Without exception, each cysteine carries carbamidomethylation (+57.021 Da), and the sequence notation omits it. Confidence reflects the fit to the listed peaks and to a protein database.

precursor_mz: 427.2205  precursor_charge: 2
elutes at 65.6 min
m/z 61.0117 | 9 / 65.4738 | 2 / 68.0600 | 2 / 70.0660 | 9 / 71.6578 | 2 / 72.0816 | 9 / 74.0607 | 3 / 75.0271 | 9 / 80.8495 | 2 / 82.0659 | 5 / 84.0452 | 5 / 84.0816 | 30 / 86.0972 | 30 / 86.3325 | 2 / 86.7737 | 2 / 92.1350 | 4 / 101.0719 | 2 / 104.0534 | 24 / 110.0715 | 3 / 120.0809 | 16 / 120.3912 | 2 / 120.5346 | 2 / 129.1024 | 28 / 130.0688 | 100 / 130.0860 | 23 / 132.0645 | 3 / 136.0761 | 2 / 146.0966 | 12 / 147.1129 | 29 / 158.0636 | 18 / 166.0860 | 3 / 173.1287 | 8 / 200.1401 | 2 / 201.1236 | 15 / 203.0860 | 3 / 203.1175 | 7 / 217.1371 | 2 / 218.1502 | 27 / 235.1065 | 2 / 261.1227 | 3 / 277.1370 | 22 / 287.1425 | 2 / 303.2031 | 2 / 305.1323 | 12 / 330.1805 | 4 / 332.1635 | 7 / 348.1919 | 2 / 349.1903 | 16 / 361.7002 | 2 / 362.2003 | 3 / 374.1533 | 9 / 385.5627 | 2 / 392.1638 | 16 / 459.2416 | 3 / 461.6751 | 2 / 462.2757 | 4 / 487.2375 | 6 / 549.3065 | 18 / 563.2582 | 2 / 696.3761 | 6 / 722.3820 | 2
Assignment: [+26.0157]-MFSLMAK
P(correct): 90%
Monoisotopic mass: 852.4238 Da | Precursor mass error: +3.1 ppm | Intensity explained: 77% | Order taken from the database: none
Peaks accounted for: imm. K-NH3 (84.08); imm. L/I (86.10); imm. M (104.05); imm. F (120.08); y1-H2O (129.10); a1 (130.07); y1-NH3 (130.09); y1 (147.11); b1 (158.06); y2-H2O (200.14); y2-NH3 (201.12); int MA (203.09); y2 (218.15); int FS (235.11); a2 (277.14); b2 (305.13); int FSL-H2O (330.18); y3-NH3 (332.16); int FSL (348.19); y3 (349.19); b3-H2O (374.15); b3 (392.16); y4 (462.28); b4-H2O (487.24); y5 (549.31); y6 (696.38)

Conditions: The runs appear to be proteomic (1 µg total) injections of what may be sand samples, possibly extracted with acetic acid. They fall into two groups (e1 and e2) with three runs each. Digestion protease: trypsin. Method used for fragmentation: HCD.